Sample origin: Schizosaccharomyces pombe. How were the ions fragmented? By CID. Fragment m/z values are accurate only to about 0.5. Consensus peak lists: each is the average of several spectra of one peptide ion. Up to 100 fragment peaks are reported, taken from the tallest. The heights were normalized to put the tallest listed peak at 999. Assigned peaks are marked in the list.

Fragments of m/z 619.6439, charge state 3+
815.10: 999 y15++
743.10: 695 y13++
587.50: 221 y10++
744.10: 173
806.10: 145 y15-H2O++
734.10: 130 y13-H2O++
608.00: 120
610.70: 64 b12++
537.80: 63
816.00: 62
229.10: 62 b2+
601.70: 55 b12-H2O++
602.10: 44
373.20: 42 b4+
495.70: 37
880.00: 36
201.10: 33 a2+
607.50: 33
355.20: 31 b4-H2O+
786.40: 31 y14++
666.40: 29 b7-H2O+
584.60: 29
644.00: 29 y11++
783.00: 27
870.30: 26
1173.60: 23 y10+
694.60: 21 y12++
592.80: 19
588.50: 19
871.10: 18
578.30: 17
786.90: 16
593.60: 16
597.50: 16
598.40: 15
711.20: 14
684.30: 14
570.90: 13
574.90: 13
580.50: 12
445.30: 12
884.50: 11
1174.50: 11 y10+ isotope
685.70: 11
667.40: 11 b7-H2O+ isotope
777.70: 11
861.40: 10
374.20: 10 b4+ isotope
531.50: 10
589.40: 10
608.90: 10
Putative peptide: VEGSPTLPSQHSTTIM[+15.9949]R (prob. 99%)
Modified residues: oxidation on M16
Elemental formula: C77H129N23O28S
Monoisotopic mass: 1855.9098 Da
Explained intensity: 74%
Bond coverage: 7 of 16
Residues whose order the peaks leave open: V1-E2, P8-S12, T13-R17